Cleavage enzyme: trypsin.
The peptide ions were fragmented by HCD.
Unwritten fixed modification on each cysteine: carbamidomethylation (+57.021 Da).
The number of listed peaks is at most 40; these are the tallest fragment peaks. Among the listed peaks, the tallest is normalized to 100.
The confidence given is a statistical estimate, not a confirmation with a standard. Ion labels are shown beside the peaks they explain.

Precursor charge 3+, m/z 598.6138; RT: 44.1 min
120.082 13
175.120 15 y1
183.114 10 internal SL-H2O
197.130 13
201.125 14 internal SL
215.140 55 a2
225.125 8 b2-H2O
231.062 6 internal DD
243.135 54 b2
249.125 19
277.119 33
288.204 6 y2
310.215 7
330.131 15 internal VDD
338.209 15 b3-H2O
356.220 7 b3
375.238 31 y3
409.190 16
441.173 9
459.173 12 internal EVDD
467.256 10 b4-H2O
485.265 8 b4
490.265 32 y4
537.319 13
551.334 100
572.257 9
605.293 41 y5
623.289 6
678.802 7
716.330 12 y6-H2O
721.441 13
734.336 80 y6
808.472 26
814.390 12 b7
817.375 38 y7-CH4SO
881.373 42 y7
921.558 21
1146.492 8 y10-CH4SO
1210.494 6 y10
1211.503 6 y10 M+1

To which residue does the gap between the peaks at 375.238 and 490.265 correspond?
The gap comes to 115.027. The residue that fits is aspartate (D), residue mass 115.027.

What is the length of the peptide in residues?
15 residues.

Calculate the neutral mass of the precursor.
1792.820 Da, i.e. (m/z − 1.00728) × 3.

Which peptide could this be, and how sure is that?
1) ELIEVDDVM(ox)EDDSLR 0.99

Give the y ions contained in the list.
y1, y2, y3, y4, y5, y6, y7 and y10.

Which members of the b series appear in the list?
b2, b3, b4 and b7.

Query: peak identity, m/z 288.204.
For m/z 288.204, the assignment is y2: the last 2 residues (LR), charge 1+.